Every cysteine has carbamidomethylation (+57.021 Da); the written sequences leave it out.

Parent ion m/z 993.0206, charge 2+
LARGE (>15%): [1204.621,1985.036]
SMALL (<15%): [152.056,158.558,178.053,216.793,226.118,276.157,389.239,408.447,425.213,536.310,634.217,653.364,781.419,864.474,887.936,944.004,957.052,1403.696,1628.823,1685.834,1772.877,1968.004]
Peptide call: VLSGPQAQPAGDKAEFIEK
ID confidence: confident
Calculated monoisotopic mass: 1984.0266 Da | Share of listed intensity explained: 90% | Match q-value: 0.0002 | Source protein: 6-phosphogluconate dehydrogenase, decarboxylating (gnd, P00350) | Protein positions: 302-320 | Observed mass: 1984.027 Da | Residues the ladder does not order: V1-L2, P5-Q6, P9-D12, K13-E15, E18-K19
Identified fragments: 226.118 [internal-PAG], 276.157 [y2], 389.239 [y3], 425.213 [internal-PQAQ], 536.310 [y4], 653.364 [b7], 781.419 [b8], 864.474 [y7], 1204.621 [y11], 1403.696 [y13], 1628.823 [y15], 1685.834 [y16], 1772.877 [y17], 1985.036 [prec]

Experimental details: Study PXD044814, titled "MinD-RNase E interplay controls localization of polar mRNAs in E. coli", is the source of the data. Sample source (organism): Escherichia coli. Experimental condition: strain: chi1488 (minicell-producing); material: minicells (cell poles); extract: anti-GFP pull-down of MS2-GFP-bound RNA, on-bead tryptic digest. Proteins were cut into peptides with trypsin. The instrument in this experiment was Q Exactive Plus. Peaks come from MaxQuant's processed lists, in which most multiply charged fragments are given as 1+.